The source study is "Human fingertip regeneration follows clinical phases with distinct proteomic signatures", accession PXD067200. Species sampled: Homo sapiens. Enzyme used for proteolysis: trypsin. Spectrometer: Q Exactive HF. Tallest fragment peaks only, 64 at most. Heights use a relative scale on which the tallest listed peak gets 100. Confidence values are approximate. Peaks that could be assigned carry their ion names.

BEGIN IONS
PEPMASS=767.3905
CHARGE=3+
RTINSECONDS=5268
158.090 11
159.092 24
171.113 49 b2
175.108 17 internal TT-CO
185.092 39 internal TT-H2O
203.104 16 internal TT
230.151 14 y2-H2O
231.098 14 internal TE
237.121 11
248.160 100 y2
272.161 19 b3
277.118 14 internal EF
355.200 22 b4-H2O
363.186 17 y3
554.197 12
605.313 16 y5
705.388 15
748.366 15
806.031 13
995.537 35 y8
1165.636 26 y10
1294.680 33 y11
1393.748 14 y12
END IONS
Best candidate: GLTTEEEFVEGIYKVEIDTK [strong, 90%]
Modified residues: none; Chemical formula: C103H162N22O37; Theoretical neutral mass: 2299.1471 Da; Share of listed intensity explained: 81%; Bond coverage: 9 of 19; Protein: Transthyretin (TTR, P02766); Species: Homo sapiens; Measured neutral mass: 2299.150 Da; Peptide ends: one end was not made by the enzyme